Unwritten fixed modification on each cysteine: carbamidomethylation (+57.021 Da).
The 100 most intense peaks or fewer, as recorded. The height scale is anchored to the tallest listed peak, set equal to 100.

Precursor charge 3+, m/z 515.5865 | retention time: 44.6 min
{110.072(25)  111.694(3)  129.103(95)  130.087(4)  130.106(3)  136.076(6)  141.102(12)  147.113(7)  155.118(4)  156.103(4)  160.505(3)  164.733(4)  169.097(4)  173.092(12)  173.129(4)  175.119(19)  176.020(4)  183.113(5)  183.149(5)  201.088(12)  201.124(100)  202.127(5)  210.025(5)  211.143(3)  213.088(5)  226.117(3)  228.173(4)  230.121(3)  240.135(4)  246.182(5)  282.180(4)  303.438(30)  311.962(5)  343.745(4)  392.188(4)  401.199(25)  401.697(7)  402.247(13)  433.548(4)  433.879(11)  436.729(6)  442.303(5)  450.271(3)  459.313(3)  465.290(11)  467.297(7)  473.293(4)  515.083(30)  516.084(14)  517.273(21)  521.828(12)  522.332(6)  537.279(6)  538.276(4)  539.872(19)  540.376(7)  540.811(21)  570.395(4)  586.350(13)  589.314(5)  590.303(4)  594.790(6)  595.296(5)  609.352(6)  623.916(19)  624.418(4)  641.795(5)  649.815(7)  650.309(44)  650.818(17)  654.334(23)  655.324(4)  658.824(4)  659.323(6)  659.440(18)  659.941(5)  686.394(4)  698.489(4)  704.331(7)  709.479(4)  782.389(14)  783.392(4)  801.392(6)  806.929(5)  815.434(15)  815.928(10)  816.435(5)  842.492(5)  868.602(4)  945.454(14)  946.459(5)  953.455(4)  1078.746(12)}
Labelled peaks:
immonium H: 110.07
immonium Y: 136.08
y1: 175.12
a2: 201.12
a2 13C: 202.13
y3: 402.25
y4: 517.27
y8^2+: 537.28
y9^2+: 594.79
y9^2+ 13C: 595.30
y10-H2O^2+: 649.82
y10-NH3^2+: 650.31
y5: 654.33
y10^2+: 658.82
y10^2+ 13C: 659.32
y6: 782.39
y6 13C: 783.39
y7: 945.45
y7 13C: 946.46
Peptide: DIQDKYQHDINR
Confidence: very strong
Also possible: none in contention
Mods: none | Formula: C65H101N21O23 | Monoisotopic mass: 1543.7379 Da | Protein: long-chain-fatty-acid--CoA ligase (Dvir\GJ21833, B4LNB5) | Protein's organism: Drosophila virilis | Observed mass: 1543.738 Da | Residues whose order the peaks leave open: D1-I2, I10-N11
Likely interfering peptide: KVAPAPLAVKKPVVK [z=3] - y1 147.11, b2 228.17, y2 246.18, y4 442.30, b5 467.30, y5 570.40, y6 698.49, y8 868.60

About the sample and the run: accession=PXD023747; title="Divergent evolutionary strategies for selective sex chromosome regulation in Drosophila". The sample was obtained from Drosophila virilis. Sample conditions: treatment: FLAG pull-down of MSL2vir-FLAG; extract: anti-FLAG affinity purification, on-bead tryptic digest. The peptides come from proteins digested with trypsin. For these measurements the instrument was Q Exactive HF and fragmentation was done by HCD.